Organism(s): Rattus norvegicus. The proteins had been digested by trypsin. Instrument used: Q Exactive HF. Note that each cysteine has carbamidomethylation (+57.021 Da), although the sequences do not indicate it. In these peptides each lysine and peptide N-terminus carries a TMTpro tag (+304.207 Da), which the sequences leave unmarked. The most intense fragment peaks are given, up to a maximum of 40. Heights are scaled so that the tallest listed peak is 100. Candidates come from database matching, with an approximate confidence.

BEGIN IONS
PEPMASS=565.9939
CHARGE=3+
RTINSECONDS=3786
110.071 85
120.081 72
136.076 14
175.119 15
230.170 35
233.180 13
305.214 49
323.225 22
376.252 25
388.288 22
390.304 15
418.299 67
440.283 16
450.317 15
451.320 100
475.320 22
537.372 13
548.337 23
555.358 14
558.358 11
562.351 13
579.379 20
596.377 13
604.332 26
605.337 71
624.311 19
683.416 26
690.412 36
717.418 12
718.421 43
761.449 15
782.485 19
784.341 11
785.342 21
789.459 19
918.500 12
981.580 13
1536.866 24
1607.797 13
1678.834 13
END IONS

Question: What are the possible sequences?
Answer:
1. WNLAEAQQK - 0.99

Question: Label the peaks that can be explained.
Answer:
305.21	tag ion
451.32	y1
562.35	y2-NH3
579.38	y2
605.34	b2
690.41	y3-NH3
718.42	b3
761.45	y4-NH3
789.46	b4
918.50	b5

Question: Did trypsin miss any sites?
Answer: Zero.